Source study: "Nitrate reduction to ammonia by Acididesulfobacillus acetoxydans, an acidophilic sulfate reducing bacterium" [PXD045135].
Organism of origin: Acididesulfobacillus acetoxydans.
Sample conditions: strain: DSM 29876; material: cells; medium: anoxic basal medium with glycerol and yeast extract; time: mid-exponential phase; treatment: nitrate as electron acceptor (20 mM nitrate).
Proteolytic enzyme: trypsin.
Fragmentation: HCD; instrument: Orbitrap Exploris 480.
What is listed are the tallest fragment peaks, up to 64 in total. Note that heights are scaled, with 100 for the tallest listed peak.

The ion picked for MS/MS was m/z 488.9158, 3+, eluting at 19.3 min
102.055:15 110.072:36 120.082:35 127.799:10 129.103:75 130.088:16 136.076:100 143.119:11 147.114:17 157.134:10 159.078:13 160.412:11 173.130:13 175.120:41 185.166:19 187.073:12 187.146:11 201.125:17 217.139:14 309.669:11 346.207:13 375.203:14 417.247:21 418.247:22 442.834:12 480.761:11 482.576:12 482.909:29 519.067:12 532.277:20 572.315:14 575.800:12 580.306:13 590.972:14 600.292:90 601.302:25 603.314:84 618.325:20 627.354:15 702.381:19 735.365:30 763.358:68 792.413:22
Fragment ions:
102.06: immonium E
129.10: y1-18
130.09: y1-17
136.08: immonium Y
147.11: y1
159.08: internal GE-28
187.07: internal GE
346.21: y3
417.25: y4
482.91: p-18^3
532.28: y5
600.29: b5
603.31: y6
702.38: y7
735.37: a6
763.36: b6
Peptide: RAWGEYVADAAQK (almost certain, 99%)
Monoisotopic mass: 1463.7157 Da | Cleavages seen: 7 of 12 | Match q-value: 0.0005 | Measured neutral mass: 1463.726 Da